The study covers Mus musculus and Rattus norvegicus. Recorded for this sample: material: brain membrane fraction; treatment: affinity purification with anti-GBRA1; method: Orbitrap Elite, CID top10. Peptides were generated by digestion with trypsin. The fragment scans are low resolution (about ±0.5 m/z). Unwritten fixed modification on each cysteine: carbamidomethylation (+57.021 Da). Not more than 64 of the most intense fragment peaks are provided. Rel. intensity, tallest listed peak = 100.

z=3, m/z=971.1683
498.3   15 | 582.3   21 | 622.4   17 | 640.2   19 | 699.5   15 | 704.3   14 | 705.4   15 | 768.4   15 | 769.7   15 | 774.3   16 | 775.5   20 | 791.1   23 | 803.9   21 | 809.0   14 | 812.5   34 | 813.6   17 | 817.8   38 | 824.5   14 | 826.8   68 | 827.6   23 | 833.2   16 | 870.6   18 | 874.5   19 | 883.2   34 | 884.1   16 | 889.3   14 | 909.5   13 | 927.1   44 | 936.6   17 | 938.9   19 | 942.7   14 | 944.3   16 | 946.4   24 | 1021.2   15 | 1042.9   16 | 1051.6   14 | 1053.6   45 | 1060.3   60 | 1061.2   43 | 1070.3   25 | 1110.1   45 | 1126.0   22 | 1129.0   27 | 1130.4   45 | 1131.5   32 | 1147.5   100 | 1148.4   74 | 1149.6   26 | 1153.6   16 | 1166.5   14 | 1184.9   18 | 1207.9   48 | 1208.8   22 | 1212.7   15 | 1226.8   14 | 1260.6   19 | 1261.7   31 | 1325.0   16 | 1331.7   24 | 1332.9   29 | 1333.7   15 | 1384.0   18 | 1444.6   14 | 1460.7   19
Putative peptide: [Formyl]-KQEIIKVTEQLIEAISNGDFESYTK
Probability correct: 50%
Not ruled out: K[Formyl]QEIIKVTEQLIEAISNGDFESYTK, probability 25%; KQEIIK[Formyl]VTEQLIEAISNGDFESYTK, probability 10%
Fragment matches for the leading candidate: 498.3 (y4), 774.3 (y6 +FE), 889.3 (y7 +D), 946.4 (y8 +G), 1060.3 (y9 +N), 1147.5 (y10 +S), 1260.6 (y11 +I), 1331.7 (y12 +A), 1460.7 (y13 +E), 640.2 (b5), 768.4 (b6 +K), 791.1 (b13^2), 826.8 (b14^2 +A), 883.2 (b15^2 +I), 1207.9 (b21^2), 1332.9 (b23^2 +SY), 622.4 (b5-H2O), 817.8 (b14-H2O^2), 1061.2 (y9 13C), 1148.4 (y10 13C)